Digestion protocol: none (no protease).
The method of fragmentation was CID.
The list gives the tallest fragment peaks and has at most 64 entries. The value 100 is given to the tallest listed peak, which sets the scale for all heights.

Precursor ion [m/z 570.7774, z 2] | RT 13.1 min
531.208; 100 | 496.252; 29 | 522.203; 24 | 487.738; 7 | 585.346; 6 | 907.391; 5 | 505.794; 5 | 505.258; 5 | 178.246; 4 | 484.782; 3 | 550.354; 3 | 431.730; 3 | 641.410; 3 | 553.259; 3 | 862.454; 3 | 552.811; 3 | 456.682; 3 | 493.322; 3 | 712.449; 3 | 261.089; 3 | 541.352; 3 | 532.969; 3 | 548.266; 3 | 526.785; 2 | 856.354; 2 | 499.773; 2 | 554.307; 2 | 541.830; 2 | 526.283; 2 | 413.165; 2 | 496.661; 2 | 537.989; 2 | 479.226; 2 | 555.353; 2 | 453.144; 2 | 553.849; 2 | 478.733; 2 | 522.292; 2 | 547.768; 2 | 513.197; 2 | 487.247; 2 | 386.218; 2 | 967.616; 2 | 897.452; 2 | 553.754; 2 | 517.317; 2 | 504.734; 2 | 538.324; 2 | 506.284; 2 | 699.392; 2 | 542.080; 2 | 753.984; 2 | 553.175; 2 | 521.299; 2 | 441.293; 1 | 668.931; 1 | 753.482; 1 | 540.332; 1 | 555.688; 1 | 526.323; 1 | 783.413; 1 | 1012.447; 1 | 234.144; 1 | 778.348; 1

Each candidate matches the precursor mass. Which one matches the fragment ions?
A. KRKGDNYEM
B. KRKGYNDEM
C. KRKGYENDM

A: KRKGDNYEM.

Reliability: confident, 99%
Fragment assignments: 496.252 b8^2, 487.738 b8-NH3^2, 585.346 b5, 431.730 b7^2, 862.454 b7, 261.089 y2-H2O, 856.354 y7, 487.247 b8-H2O^2, 699.392 b6, 1012.447 y8